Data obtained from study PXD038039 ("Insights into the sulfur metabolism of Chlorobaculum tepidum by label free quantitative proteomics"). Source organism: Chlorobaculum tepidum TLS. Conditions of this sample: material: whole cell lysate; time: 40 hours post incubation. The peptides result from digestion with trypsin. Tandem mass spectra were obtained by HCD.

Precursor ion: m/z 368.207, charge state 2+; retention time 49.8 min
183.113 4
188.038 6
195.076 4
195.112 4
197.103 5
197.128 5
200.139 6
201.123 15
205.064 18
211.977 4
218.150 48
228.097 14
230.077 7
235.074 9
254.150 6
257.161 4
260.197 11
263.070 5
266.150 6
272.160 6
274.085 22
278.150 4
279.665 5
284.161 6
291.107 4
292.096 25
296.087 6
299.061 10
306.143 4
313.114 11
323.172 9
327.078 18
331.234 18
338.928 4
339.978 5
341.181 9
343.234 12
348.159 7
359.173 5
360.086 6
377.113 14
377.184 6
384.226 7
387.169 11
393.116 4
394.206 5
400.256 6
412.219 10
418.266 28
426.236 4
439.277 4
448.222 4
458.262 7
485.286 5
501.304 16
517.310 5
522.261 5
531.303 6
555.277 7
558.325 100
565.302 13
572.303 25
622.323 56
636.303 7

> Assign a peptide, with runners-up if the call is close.
LGM(+15.99)SLAK - confident, 99%

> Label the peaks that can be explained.
* 218.150 = y2
* 331.234 = y3
* 418.266 = y4
* 565.302 = y5
* 622.323 = y6
* 200.139 = y2-H2O
* 201.123 = y2-NH3
* 400.256 = y4-H2O
* 501.304 = y5-CH4SO
* 558.325 = y6-CH4SO
* 254.150 = b3-CH4SO
* 341.181 = b4-CH4SO
* 387.169 = b4-H2O
* 272.160 = int. SLA
* 274.085 = int. GM(+15.99)S-H2O
* 292.096 = int. GM(+15.99)S
* 348.159 = int. M(+15.99)SL

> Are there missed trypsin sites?
No.